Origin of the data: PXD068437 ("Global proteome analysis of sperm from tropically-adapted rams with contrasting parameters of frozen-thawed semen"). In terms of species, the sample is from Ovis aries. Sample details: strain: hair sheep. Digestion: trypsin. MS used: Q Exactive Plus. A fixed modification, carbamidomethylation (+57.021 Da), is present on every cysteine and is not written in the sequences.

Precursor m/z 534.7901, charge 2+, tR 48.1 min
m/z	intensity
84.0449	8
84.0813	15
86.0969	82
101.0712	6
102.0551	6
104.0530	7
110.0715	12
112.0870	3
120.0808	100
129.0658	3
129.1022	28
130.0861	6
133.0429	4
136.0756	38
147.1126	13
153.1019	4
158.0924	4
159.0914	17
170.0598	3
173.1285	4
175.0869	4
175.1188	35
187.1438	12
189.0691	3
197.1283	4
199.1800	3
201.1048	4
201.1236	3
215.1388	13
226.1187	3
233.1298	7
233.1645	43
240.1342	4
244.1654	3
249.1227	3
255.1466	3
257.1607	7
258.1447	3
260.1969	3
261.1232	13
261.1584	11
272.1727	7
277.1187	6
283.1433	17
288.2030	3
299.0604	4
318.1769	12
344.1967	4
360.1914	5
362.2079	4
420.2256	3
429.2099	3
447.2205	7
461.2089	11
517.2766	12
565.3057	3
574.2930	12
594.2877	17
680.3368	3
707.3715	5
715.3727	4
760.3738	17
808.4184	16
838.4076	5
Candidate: FITIFEGNK
Confidence: 0.99
Next best: none close
PTMs: none | Formula: C51H77N11O14 | Mass error: +0.5 ppm | Backbone bonds with an ion: 7 of 8 | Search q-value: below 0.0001 | Protein: Fibrous sheath interacting protein 2 (FSIP2, A0AC11DI83) | Protein's organism: Ovis aries | Residues whose order the peaks leave open: F1-I2
Fragment assignments: immonium E-H2O (84.0449); immonium K-NH3 (84.0813); immonium L/I (86.0969); immonium E (102.0551); immonium F (120.0808); y1-H2O (129.1022); y1-NH3 (130.0861); y1 (147.1126); internal-IT-CO (187.1438); internal-IT-H2O (197.1283); internal-IT (215.1388); a2 (233.1645); internal-FE-CO (249.1227); b2 (261.1584); internal-FE (277.1187); y3 (318.1769); b3-H2O (344.1967); b3 (362.2079); y4-H2O (429.2099); y4 (447.2205); y5 (594.2877); y6 (707.3715); b7 (808.4184)